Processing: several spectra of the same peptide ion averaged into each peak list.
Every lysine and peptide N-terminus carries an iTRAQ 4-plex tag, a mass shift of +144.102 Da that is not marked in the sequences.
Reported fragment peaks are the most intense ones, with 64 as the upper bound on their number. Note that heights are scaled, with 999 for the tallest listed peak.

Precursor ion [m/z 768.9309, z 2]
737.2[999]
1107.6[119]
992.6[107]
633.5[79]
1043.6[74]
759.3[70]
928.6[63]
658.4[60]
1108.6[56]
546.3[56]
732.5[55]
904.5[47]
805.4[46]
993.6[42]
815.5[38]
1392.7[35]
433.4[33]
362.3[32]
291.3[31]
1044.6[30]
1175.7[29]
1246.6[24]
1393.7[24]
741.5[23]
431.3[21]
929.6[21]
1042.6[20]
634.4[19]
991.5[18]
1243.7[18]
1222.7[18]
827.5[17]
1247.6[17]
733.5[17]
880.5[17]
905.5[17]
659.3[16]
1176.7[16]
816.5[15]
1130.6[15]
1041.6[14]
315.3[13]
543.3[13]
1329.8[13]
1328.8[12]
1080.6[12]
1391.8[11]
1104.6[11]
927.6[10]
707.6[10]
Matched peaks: {"y(9)": 1107.6, "y(8)": 992.6, "y(5)": 633.5, "b(5)": 658.4, "y(9) isotope": 1108.6, "y(4)": 546.3, "y(6)": 732.5, "b(7)": 904.5, "b(6)": 805.4, "y(8) isotope": 993.6, "y(3)": 433.4, "y(2)": 362.3, "y(1)": 291.3, "b(10)": 1175.7, "b(11)": 1246.6, "y(7)-H2O^2+": 431.3, "y(5) isotope": 634.4, "b(8)": 991.5, "b(11) isotope": 1247.6, "y(6) isotope": 733.5, "b(7) isotope": 905.5, "b(5) isotope": 659.3, "b(10) isotope": 1176.7, "b(9)": 1104.6}
Ranked matches:
* GIDDIM[Oxidation]VSLAAK (near certain)
Modified residues: oxidation on M6; Molecular formula: C61[13C]6H117N15[15N]2O21S; Calculated monoisotopic mass: 1535.8473 Da; Share of listed intensity explained: 38%; Taxon: Arabidopsis thaliana

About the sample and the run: Species of origin: Arabidopsis thaliana. The experiment used CID for fragmentation. Fragment masses are of low resolution, good to about 0.5 m/z.